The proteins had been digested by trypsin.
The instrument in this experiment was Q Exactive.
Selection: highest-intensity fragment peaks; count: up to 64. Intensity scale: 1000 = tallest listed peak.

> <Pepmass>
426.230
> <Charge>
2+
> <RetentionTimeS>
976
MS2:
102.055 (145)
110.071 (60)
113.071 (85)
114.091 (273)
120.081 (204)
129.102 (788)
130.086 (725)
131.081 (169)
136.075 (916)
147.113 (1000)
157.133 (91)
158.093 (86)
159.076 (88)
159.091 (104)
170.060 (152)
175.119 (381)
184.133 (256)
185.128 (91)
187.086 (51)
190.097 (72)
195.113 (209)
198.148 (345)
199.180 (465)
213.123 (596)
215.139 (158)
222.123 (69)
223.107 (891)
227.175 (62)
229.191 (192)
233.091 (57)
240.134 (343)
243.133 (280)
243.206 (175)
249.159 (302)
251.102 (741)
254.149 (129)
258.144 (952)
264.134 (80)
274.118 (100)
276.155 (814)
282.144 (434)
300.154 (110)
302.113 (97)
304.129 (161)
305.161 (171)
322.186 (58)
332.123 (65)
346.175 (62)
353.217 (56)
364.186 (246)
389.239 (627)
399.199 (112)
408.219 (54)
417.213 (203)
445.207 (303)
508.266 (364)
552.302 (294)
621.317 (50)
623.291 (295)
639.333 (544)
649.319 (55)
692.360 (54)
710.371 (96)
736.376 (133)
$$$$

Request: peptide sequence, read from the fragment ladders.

The precursor ion at m/z 426.230 carries charge 2+, so its neutral mass is 850.445 Da.

In the y series, reading runs from the C-terminus and begins at water plus a proton (19.018):
y1 147.113: +128.095 = K
y2 276.155: +129.042 = E
y3 389.239: +113.084 = L/I
y4 552.302: +163.063 = Y
y5 639.333: +87.031 = S
y6 710.371: +71.038 = A
Last y -> MH+ (whole peptide): 141.08 = L/I with the terminal +27.99

b-ion ladder, read starting at the N-terminus, from a single proton (1.007):
b(n) 213.123: +212.116 = unidentified residues
b(n) 300.154: +87.031 = S

The match is the peptide (fo)-LASYLEK. Its calculated mass is 850.444 Da. Telling L from I takes more than these masses.

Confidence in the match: 85%
Fragment assignments:
m/z 102.055: immonium E
m/z 114.091: a1+
m/z 129.102: y1-H2O+
m/z 130.086: y1-NH3+
m/z 131.081: int AS-CO
m/z 136.075: immonium Y
m/z 147.113: y1+
m/z 159.076: int AS
m/z 185.128: a2+
m/z 195.113: b2-H2O+
m/z 213.123: b2+
m/z 215.139: int LE-CO
m/z 223.107: int SY-CO
m/z 233.091: int SY-H2O
m/z 243.133: int LE
m/z 251.102: int SY
m/z 258.144: y2-H2O+
m/z 276.155: y2+
m/z 282.144: b3-H2O+
m/z 300.154: b3+
m/z 346.175: int SYL-H2O
m/z 364.186: int SYL
m/z 389.239: y3+
m/z 445.207: b4-H2O+
m/z 552.302: y4+
m/z 621.317: y5-H2O+
m/z 639.333: y5+
m/z 692.360: y6-H2O+
m/z 710.371: y6+